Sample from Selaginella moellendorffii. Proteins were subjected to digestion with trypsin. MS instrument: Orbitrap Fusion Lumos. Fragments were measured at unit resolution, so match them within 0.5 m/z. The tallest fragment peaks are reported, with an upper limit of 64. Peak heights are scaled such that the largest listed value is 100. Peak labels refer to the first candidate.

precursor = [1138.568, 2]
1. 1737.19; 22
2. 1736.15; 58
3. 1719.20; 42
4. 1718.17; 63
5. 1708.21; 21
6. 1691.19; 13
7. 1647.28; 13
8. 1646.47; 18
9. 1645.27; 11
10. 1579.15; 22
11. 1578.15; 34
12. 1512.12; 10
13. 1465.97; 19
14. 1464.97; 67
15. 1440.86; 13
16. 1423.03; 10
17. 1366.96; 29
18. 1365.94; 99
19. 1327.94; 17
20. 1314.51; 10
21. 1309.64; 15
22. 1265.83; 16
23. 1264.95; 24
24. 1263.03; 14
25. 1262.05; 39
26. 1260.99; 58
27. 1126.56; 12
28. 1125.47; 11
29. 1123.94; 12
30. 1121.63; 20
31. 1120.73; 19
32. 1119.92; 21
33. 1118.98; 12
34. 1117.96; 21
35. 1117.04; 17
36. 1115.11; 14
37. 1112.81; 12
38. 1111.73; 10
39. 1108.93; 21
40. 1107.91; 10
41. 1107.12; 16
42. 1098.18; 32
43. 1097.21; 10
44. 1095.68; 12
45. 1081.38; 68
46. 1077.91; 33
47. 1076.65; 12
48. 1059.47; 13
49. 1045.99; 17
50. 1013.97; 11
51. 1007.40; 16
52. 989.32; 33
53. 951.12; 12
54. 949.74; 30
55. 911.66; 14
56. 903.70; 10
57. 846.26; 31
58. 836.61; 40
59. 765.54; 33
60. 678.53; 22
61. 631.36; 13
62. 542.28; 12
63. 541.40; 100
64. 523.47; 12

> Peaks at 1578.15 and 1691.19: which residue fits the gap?
gap=113.04; residue=leucine or isoleucine (L/I); residue mass=113.08

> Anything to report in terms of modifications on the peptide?
Negative.

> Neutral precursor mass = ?
The value is 2275.121 Da, the product of (m/z − 1.00728) and 2.

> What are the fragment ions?
y5	541.40
y6	678.53
y7	765.54
y8	836.61
y9	949.74
y11	1264.95
y12	1365.94
y13	1464.97
y14	1578.15
y15	1691.19
y15^2	846.26
y16^2	903.70
y18^2	989.32
y19^2	1045.99
y20^2	1081.38
b9	911.66
b12	1327.94
b13	1440.86
b14	1512.12
b16	1736.15
y5-H2O	523.47
b11-H2O	1123.94
b13-H2O	1423.03
b16-H2O	1718.17
y5 iso1	542.28
y11 iso1	1265.83
y12 iso1	1366.96
y13 iso1	1465.97
y14 iso1	1579.15
b16-H2O iso1	1719.20
b16 iso1	1737.19

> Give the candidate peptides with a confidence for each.
- DAIGNDILVTEWLASHPPGDR (secure, 99%)

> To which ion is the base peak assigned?
The peak at m/z 541.40 is the ion y5, which here means the last 5 residues (PPGDR), charge 1+.